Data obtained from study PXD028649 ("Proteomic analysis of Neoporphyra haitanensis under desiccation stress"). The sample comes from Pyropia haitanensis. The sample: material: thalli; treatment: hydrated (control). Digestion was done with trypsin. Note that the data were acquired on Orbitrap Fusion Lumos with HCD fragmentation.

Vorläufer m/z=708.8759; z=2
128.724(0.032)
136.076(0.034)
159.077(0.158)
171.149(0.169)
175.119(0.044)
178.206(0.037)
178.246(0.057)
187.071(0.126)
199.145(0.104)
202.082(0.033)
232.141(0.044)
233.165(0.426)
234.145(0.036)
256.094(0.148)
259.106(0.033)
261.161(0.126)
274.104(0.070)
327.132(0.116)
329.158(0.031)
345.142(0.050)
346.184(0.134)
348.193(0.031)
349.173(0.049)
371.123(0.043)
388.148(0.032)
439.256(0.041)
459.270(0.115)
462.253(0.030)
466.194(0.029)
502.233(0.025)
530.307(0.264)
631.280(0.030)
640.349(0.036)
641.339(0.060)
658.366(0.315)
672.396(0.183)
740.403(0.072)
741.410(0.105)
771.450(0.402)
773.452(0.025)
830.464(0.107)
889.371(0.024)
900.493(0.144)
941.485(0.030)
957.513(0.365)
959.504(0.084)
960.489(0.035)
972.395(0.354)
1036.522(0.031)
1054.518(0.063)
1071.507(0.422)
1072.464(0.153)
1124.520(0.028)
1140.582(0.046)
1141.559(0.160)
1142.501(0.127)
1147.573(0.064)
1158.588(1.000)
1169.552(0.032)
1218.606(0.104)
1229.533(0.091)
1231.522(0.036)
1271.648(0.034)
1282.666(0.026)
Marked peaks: y2 +SK (234.145), y3 +D (349.173), y4 +I (462.253), y6 +PL (672.396), y7 +T (773.452), y8 +G (830.464), y9 +E (959.504), y11 +GM (1147.573), y12 +A (1218.606), b2 +VV (199.145), y9-18 (941.485), a2 (171.149)
Putative peptide: VVAGMEGTPLIDSK
Confidence in the match: very likely, 90%
Other possibilities: nothing close
Modifications: none
Mass error: +3.0 ppm
Bonds covered: 9 of 13
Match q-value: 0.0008
Further peaks fit a co-eluting peptide: FLSNGELQAINGR, charge 2, m/z 709.88; its peaks: y1 (175.119), y2 (232.141), b2 (261.161), y3 (346.184), b3 (348.193), y4 (459.270), y5 (530.307), y6 (658.366), y7 (771.450), y8 (900.493), y9 (957.513), y11 (1158.588)